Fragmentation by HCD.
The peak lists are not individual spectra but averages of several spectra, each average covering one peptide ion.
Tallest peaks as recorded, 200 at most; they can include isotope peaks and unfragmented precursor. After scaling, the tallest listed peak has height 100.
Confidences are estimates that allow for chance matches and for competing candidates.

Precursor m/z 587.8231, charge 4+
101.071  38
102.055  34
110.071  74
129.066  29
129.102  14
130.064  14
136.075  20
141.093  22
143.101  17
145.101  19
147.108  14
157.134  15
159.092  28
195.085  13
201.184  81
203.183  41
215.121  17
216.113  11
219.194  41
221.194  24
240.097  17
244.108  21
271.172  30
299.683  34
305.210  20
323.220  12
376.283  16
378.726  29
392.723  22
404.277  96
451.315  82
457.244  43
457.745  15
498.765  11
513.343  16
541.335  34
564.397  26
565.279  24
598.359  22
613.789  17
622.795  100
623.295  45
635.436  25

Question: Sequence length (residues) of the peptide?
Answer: Length: 15 residues.

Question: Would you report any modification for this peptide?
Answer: Yes, this peptide carries an iTRAQ 8-plex tag on the N-terminus and an iTRAQ 8-plex tag on K15.

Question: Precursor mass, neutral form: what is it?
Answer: It is 2347.263 Da, since (m/z − 1.00728) × 4 gives that value.

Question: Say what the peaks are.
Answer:
451.315: y1
564.397: y2
635.436: y3
404.277: b1
541.335: b2
271.172: b2++
598.359: b3
299.683: b3++
392.723: b4++
457.244: b5++
565.279: b7++
622.795: b8++
498.765: b6-H2O++
613.789: b8-H2O++
376.283: a1
513.343: a2
195.085: internal HG
216.113: internal GW-CO
244.108: internal GW
101.071: imm(Q)
102.055: imm(E)
110.071: imm(H)
159.092: imm(W)
305.210: cleaved tag
457.745: b5++ 13C
623.295: b8++ 13C

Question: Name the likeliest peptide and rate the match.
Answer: [iTRAQ8plex]-VHGWETDDVEQIAIK[iTRAQ8plex] (prob. 0.99)

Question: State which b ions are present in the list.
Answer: b1, b2, b3, b4, b5, b7 and b8.